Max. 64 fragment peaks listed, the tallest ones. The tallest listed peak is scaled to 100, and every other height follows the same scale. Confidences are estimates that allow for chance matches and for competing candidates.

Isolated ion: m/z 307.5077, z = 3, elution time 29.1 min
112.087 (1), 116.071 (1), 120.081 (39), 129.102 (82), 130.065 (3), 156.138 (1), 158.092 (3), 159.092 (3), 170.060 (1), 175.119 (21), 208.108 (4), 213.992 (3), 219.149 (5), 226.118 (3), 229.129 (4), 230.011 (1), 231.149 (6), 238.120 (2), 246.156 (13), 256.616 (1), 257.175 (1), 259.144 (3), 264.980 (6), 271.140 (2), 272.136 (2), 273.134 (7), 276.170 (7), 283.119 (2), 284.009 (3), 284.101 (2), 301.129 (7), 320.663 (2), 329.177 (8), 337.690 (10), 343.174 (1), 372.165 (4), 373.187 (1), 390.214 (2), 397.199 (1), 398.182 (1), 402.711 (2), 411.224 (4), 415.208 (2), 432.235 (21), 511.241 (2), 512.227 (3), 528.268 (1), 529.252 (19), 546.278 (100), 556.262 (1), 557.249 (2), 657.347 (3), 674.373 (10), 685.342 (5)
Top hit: VFKNWAR, high
Modifications: none; Calculated monoisotopic mass: 919.5028 Da; Explained intensity: 66%; Backbone bonds with an ion: 6 of 6; Stretches of unproven order: none
Peaks accounted for:
112.087 immonium R-NH3
120.081 immonium F
158.092 y1-NH3+
159.092 immonium W
175.119 y1+
208.108 y3-NH3++
219.149 a2+
246.156 y2+
273.134 internal NW-CO
276.170 internal FK
301.129 internal NW
329.177 b5-H2O++
337.690 y5++
372.165 internal NWA
390.214 internal FKN
402.711 y6-NH3++
411.224 y6++
415.208 y3-NH3+
432.235 y3+
528.268 y4-H2O+
529.252 y4-NH3+
546.278 y4+
657.347 b5-H2O+
674.373 y5+

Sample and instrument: The sample was taken from Homo sapiens. Protease used: trypsin. Fragmentation used: HCD.